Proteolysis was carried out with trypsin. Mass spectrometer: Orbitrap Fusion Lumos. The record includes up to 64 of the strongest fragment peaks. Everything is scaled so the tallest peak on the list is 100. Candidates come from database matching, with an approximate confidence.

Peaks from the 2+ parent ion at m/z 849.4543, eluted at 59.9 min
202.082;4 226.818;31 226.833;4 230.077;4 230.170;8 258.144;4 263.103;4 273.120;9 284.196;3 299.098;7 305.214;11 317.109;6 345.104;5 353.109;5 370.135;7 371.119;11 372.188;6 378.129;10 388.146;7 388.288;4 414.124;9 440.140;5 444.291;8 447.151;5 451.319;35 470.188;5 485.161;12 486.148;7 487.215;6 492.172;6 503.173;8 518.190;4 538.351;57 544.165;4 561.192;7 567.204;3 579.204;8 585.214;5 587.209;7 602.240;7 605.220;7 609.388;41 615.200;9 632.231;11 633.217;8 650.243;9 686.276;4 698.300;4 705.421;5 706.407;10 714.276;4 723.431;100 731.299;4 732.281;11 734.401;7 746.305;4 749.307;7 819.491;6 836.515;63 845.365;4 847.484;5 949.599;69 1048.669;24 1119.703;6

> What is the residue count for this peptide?
Residue count: 13.

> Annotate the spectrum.
202.082 = int(NS) | 230.077 = int(DN) | 258.144 = int(SAV) | 263.103 = b2 | 273.120 = int(NSA) | 284.196 = int(AVL) | 299.098 = int(DNS-H2O) | 305.214 = cleaved tag | 317.109 = int(DNS) | 345.104 = int(DDN) | 372.188 = int(NSAV) | 378.129 = b3 | 388.146 = int(DNSA) | 451.319 = y1 | 492.172 = b4 | 538.351 = y2 | 561.192 = b5-H2O | 579.204 = b5 | 609.388 = y3 | 632.231 = b6-H2O | 633.217 = b6-NH3 | 650.243 = b6 | 705.421 = y4-H2O | 706.407 = y4-NH3 | 723.431 = y4 | 731.299 = b7-H2O | 732.281 = b7-NH3 | 749.307 = b7 | 819.491 = y5-NH3 | 836.515 = y5 | 845.365 = b8-NH3 | 949.599 = y6 | 1048.669 = y7 | 1119.703 = y8

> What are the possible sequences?
FDDNSAVLINASK(+304.21) (prob. 99%)

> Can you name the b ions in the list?
b2, b3, b4, b5, b6 and b7.

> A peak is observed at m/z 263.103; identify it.
The ion b2 gives the peak at m/z 263.103; it corresponds to the first 2 residues (FD), charge 1+.

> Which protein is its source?
Large ribosomal subunit protein uL14 (rplN, Q6MJ24), residues 79 to 91.